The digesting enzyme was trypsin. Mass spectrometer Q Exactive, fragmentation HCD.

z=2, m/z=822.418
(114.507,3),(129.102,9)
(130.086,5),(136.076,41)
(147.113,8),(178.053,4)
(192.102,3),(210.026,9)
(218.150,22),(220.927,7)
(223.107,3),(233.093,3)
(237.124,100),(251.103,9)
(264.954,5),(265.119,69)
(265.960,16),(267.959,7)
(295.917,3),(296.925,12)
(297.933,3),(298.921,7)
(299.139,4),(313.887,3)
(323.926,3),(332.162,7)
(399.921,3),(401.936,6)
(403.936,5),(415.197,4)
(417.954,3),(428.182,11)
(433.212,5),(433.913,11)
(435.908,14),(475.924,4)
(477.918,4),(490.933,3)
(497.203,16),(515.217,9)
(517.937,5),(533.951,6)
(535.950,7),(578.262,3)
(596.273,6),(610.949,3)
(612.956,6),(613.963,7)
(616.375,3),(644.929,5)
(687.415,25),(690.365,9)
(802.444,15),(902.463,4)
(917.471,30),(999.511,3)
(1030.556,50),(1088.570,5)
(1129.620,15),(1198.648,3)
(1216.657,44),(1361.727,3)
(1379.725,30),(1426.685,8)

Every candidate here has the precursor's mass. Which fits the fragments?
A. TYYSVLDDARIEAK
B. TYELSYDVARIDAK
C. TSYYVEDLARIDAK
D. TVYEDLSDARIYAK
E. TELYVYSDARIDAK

Candidate A. Matching the b and y ions to the spectrum gives 15 for A, 6 for B, 6 for C, 3 for D and 3 for E.

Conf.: 0.99
Explained peaks:
mz,ion
147.113,y1
218.150,y2
616.375,y5
687.415,y6
802.444,y7
917.471,y8
1030.556,y9
1129.620,y10
1216.657,y11
1379.725,y12
690.365,y12++
265.119,b2
428.182,b3
515.217,b4
1426.685,b12
129.102,y1-H2O
130.086,y1-NH3
1198.648,y11-H2O
497.203,b4-H2O
596.273,b5-H2O
237.124,a2
223.107,int(YS-CO)
233.093,int(YS-H2O)
251.103,int(YS)
136.076,imm. Y